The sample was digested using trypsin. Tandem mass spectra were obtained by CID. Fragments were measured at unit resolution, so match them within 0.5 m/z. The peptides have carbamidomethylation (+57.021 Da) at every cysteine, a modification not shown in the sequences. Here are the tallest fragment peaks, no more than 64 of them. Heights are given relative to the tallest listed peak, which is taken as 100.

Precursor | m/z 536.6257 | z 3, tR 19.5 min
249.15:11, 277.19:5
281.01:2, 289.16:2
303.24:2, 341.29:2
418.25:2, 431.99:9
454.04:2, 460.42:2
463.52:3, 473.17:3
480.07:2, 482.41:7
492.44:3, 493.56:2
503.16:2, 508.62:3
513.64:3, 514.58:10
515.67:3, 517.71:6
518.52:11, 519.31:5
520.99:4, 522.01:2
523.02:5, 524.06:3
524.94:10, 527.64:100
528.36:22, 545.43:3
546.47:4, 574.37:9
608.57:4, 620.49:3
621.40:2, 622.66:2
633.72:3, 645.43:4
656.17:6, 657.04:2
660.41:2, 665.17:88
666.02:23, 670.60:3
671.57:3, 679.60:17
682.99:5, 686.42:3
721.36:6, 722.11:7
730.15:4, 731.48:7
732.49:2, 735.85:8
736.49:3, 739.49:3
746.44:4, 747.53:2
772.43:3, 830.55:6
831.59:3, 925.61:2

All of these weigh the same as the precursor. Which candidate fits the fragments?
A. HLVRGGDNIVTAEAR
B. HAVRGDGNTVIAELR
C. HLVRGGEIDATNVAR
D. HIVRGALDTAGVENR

D. The b and y ions that match come to 4 for A, 3 for B, 8 for C and 13 for D.

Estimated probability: 99%
Fragment ions: y3 +ENR at 418.25, y5 +GV at 574.37, y6 +A at 645.43, y7 +T at 746.44, y13 2+ at 679.60, y14 2+ +I at 735.85, b8 2+ at 431.99, y10-H2O 2+ at 514.58, b5-H2O at 545.43